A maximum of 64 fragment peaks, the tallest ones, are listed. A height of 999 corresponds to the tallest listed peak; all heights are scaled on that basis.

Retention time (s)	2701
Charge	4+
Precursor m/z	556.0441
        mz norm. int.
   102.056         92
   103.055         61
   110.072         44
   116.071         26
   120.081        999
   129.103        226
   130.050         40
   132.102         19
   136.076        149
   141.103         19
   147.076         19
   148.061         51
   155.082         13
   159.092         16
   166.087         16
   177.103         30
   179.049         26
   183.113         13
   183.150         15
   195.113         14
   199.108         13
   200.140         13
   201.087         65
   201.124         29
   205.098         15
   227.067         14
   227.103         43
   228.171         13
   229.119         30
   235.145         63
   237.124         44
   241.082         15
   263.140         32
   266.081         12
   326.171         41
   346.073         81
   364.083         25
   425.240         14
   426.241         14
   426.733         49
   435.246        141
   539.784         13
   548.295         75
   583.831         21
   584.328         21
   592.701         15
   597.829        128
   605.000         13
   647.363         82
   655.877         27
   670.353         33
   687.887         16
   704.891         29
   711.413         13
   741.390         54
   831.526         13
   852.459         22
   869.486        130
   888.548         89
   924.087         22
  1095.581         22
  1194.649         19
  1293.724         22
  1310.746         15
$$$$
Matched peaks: [(237.124, "y2 +FA"), (200.140, "b2 +KA"), (869.486, "b8"), (435.246, "b8++"), (1095.581, "b10 +PE"), (548.295, "b10++"), (1194.649, "b11 +V"), (597.829, "b11++"), (1293.724, "b12 +V"), (647.363, "b12++"), (711.413, "b13++ +K"), (605.000, "b16+++ +YVE"), (183.113, "b2-NH3"), (425.240, "b4-NH3"), (852.459, "b8-NH3"), (426.241, "b8-H2O++"), (426.733, "b8-NH3++"), (539.784, "b10-NH3++"), (177.103, "GF-CO internal"), (199.108, "PE-CO internal"), (201.124, "EV-CO internal"), (205.098, "GF internal"), (227.103, "PE internal"), (228.171, "VK internal"), (229.119, "EV internal"), (235.145, "YV-CO internal"), (263.140, "YV internal"), (326.171, "PEV internal"), (102.056, "immonium E"), (120.081, "immonium F"), (136.076, "immonium Y")]
Hits: {"KALERGVDPEVVKYVEDGFA": "probable"}
Modified residues: none; Formula: C100H157N25O32; Monoisotopic mass: 2220.1426 Da; Precursor mass error: +2.1 ppm; Intensity explained: 67%

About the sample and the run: Taxonomy: Macrostomum lignano. Footprint, tail tissue or PNA pull-down proteins reduced (DTT), alkylated (iodoacetamide), digested with trypsin, chymotrypsin, V8, LysC or LysN, ZipTip C18 cleanup; nano-HPLC C18 column coupled to Q Exactive. The sample: strain: DV1; material: tail tissue; extract: deglycosylated. Enzymatic digestion was performed using Lys-N. MS instrument: Q Exactive | fragmentation: HCD.